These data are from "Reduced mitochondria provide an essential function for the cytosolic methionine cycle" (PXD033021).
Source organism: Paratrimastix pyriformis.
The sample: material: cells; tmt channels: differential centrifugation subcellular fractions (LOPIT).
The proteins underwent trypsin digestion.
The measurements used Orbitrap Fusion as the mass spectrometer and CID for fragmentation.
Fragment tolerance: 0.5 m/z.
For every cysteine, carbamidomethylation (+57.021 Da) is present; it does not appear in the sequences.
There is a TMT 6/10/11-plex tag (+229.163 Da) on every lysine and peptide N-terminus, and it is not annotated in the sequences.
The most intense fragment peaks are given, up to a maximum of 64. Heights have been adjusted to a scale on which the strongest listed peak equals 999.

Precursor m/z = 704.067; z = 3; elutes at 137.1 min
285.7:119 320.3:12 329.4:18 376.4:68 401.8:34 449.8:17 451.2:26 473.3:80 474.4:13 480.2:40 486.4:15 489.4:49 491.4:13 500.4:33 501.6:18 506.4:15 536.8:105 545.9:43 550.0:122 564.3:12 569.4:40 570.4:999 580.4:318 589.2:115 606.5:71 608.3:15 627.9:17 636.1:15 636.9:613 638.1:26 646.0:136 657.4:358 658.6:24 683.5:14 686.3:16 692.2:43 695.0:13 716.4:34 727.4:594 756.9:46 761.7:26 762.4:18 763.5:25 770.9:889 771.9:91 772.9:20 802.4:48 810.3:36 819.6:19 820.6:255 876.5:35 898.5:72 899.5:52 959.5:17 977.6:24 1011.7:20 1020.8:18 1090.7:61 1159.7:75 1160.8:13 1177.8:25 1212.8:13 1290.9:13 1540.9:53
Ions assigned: {"376.4": "y1 +K", "473.3": "y2 +P", "570.4": "y3 +P", "285.7": "y3^2", "657.4": "y4 +S", "820.6": "y5 +Y", "763.5": "b5", "876.5": "b6 +L", "977.6": "b7 +T", "489.4": "b7^2", "1090.7": "b8 +L", "545.9": "b8^2", "1177.8": "b9 +S", "589.2": "b9^2", "646.0": "b10^2 +L", "727.4": "b11^2 +Y", "1540.9": "b12 +S", "770.9": "b12^2", "480.2": "b7-H2O^2", "536.8": "b8-H2O^2", "1159.7": "b9-H2O", "580.4": "b9-H2O^2", "636.9": "b10-H2O^2", "474.4": "y2+i", "1160.8": "b9-H2O+i"}
Best candidate: AFGEELTLSLYSPPK
Probability: 99%
Mods: only the fixed ones; Theoretical neutral mass: 2109.1764 Da; Share of listed intensity explained: 81%; Backbone bonds with an ion: 10 of 14; From protein: Cullin N-terminal domain-containing protein (PAPYR_2819, A0ABQ8USA0); Organism: Paratrimastix pyriformis; Neutral mass: 2109.179 Da; Order taken from the database: A1-E5